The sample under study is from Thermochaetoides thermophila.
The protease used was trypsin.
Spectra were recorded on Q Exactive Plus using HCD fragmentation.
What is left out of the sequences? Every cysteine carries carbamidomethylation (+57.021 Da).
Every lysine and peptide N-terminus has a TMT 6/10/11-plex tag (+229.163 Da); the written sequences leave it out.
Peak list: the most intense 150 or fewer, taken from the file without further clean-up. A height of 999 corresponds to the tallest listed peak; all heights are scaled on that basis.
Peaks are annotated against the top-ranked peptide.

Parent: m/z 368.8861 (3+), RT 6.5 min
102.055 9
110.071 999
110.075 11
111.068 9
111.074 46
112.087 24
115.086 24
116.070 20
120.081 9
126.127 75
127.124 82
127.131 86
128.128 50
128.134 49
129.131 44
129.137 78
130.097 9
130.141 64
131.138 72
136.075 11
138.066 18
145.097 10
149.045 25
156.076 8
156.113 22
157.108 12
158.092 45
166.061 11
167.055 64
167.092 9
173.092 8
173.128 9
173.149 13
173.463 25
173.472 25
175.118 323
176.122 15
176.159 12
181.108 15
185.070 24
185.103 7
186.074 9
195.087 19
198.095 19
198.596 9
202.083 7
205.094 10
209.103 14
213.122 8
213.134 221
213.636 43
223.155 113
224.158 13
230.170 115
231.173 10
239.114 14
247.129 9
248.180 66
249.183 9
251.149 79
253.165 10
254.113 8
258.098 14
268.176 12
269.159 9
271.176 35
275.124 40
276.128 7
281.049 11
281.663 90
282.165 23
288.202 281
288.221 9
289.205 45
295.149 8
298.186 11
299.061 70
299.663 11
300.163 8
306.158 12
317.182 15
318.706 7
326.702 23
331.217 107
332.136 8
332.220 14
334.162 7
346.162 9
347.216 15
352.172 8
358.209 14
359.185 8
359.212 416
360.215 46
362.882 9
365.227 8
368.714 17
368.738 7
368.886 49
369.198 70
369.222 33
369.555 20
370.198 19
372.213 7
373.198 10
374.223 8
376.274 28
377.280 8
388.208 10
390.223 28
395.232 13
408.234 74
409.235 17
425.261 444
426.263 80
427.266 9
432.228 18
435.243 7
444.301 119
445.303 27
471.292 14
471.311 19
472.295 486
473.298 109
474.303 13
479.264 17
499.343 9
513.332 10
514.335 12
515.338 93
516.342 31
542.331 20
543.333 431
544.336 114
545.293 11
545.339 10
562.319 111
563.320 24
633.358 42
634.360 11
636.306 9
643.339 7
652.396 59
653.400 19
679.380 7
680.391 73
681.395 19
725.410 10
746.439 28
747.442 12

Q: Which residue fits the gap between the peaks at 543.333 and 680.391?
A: Measured gap 137.058 versus residue mass 137.059: a match to histidine (H).

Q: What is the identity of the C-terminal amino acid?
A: Arginine, symbol R.

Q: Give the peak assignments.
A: y1 (175.118); y2 (288.202); y3 (425.261); y3 2+ (213.134); y4 (562.319); y4 2+ (281.663); y5 (633.358); y5 2+ (317.182); y6 (746.439); b1 (359.212); b2 (472.295); b3 (543.333); b4 (680.391); y1-H2O (157.108); y1-NH3 (158.092); y2-NH3 (271.176); y3-NH3 (408.234); y4-NH3 (545.293); a1 (331.217); a2 (444.301); a3 (515.338); a4 (652.396); precursor-H2O 3+ (362.882); precursor 3+ (368.886); internal-AH-CO (181.108); internal-AH (209.103); internal-HI-CO (223.155); internal-HH-CO (247.129); internal-HI (251.149); internal-HH (275.124); internal-AHH (346.162); internal-HHI (388.208); imm(E) (102.055); imm(H) (110.071); imm(R-NH3) (112.087); cleaved tag (230.170); tag reporter (126.127); tag reporter (127.124); tag reporter (127.131); tag reporter (128.128); tag reporter (128.134); tag reporter (129.131); tag reporter (129.137); tag reporter (130.141); tag reporter (131.138); imm(H) iso1 (111.074); y1 iso1 (176.122); y3 2+ iso1 (213.636); internal-HI-CO iso1 (224.158); cleaved tag iso1 (231.173); internal-HH iso1 (276.128); y4 2+ iso1 (282.165); y2 iso1 (289.205); a1 iso1 (332.220); b1 iso1 (360.215); precursor 3+ iso1 (369.222); precursor 3+ iso2 (369.555); y3-NH3 iso1 (409.235); y3 iso1 (426.263); y3 iso2 (427.266); a2 iso1 (445.303); b2 iso1 (473.298); b2 iso2 (474.303); a3 iso1 (516.342); b3 iso1 (544.336); b3 iso2 (545.339); y4 iso1 (563.320); y5 iso1 (634.360); a4 iso1 (653.400); b4 iso1 (681.395); y6 iso1 (747.442)

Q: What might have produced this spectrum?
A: ELAHHIR, 99%

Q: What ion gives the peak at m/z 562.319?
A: mz=562.319; ion=y4; description=the last 4 residues (HHIR), charge 1+

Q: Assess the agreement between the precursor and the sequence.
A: Calc. m/z 368.8874, error -3.4 ppm.